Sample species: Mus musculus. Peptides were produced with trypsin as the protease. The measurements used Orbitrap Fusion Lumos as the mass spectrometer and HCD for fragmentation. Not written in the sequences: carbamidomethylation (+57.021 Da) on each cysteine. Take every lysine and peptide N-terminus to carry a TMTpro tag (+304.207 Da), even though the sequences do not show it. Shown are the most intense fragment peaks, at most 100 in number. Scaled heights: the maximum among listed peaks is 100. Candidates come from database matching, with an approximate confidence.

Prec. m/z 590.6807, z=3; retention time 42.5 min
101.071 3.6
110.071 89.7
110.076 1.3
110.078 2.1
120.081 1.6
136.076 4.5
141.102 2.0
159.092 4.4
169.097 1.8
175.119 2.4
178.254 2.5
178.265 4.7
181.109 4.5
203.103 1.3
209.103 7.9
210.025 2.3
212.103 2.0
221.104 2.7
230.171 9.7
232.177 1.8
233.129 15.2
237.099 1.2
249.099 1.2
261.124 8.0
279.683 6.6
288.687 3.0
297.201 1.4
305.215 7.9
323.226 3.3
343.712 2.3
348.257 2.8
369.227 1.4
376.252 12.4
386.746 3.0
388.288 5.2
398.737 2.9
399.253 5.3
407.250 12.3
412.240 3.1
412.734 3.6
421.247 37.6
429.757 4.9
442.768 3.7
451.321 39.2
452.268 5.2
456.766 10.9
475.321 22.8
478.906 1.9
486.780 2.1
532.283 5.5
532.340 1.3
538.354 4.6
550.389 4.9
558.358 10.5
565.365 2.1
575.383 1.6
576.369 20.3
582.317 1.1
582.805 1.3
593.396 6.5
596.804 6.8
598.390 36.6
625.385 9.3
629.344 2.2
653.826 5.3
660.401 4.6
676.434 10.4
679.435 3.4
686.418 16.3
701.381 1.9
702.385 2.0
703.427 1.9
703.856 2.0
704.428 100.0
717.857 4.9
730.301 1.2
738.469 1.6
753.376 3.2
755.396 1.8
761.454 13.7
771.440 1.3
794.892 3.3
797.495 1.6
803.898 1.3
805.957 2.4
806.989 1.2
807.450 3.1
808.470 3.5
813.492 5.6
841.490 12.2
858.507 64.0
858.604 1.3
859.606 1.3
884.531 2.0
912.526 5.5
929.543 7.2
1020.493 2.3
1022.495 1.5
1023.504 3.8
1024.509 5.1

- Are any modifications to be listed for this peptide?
  No, none.

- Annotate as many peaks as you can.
  - y1, 451.321
- y2, 598.390
- y3, 761.454
- y4, 858.507
- y4(2+), 429.757
- y5, 929.543
- b1, 376.252
- b2, 475.321
- b3, 576.369
- b4, 704.428
- b5, 841.490
- b5(2+), 421.247
- b6, 912.526
- b6(2+), 456.766
- b3-H2O, 558.358
- b4-H2O, 686.418
- b5-H2O(2+), 412.240
- b5-NH3(2+), 412.734
- a1, 348.257
- a4, 676.434
- a5, 813.492
- a6, 884.531
- internal-AP-CO, 141.102
- internal-AP, 169.097
- internal-HA-CO, 181.109
- internal-HA, 209.103
- internal-PY-CO, 233.129
- internal-PY, 261.124
- immonium Q, 101.071
- immonium H, 110.071
- immonium F, 120.081
- immonium Y, 136.076
- intact tag, 305.215

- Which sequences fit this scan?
  AVTQHAPYFK
Confidence: 99%

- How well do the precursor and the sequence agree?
  The mass error is +4.6 ppm, as the calculated m/z is 590.6780.

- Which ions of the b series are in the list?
  b1, b2, b3, b4, b5 and b6.